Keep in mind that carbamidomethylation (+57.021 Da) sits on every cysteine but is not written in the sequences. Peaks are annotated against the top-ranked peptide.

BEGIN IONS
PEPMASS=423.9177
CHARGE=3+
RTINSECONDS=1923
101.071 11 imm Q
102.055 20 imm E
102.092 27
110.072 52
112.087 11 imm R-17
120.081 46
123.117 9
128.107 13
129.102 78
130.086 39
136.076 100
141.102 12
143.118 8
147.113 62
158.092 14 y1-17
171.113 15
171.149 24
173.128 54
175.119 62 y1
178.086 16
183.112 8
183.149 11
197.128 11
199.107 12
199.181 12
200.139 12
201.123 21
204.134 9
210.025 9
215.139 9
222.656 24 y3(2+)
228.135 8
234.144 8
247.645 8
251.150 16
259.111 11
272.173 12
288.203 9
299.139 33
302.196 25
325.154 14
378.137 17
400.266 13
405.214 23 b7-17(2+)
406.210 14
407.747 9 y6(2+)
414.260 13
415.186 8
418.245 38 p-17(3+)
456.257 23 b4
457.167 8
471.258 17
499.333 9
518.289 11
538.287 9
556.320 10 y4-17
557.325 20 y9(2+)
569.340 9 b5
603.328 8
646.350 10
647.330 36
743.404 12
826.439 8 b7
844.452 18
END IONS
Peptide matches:
  RLGELQELRR [very strong, 98%]
Modifications: none
Elemental formula: C53H96N20O16
Monoisotopic mass: 1268.7313 Da
Backbone bonds with an ion: 5 of 9
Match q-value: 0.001
Protein's organism: Mus musculus
Neutral mass: 1268.731 Da
Stretches of unproven order: L2-E4, Q6-E7, L8-R9

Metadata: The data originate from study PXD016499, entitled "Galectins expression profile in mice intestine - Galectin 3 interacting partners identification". organism=Mus musculus. The enzyme used for digestion was trypsin. For these spectra the fragmentation method was HCD.